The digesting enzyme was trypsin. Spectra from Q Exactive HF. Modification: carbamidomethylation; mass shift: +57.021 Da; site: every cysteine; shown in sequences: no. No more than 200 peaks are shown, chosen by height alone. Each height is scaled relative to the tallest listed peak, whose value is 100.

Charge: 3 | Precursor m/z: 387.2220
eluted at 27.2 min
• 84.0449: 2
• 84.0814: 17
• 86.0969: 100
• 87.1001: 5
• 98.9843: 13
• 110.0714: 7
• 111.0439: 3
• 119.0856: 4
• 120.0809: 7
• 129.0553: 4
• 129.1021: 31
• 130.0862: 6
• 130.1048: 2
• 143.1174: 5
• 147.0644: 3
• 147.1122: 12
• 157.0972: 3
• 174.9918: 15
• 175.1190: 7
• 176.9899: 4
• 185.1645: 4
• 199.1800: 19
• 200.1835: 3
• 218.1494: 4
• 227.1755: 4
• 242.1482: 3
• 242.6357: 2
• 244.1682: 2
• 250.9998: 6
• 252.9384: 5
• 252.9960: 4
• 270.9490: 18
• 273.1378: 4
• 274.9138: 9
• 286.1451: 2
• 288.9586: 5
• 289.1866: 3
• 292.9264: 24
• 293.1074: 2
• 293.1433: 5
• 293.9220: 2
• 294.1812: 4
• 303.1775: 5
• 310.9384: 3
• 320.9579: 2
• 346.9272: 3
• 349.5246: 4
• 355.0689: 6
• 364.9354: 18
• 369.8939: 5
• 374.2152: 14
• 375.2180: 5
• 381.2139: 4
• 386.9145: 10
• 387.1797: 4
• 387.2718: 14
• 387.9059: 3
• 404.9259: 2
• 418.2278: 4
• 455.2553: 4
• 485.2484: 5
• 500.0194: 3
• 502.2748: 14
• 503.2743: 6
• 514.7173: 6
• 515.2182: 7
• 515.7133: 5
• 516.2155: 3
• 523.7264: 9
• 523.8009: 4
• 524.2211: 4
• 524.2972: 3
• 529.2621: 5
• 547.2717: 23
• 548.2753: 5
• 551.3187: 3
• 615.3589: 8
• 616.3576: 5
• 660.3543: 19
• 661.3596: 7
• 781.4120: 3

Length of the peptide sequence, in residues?
10 residues.

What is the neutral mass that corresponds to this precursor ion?
The value is 1158.644 Da, the product of (m/z − 1.00728) and 3.

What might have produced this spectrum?
1. LHKTEGLSFK (98%)

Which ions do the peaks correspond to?
84.04 immonium E-H2O; 84.08 immonium K-NH3; 86.10 immonium L/I; 87.10 immonium L/I M+1; 110.07 immonium H; 120.08 immonium F; 129.10 y1-H2O; 130.09 y1-NH3; 130.10 y1-H2O M+1; 147.11 y1; 294.18 y2; 349.52 y9+++; 381.21 y3; 455.26 y8++; 551.32 y5; 781.41 y7
Probably co-isolated: GVIQAAGR, charge 2, m/z 386.23; its peaks: 157.10 b2; 175.12 y1; 303.18 y3; 374.22 y4; 502.27 y5; 615.36 y6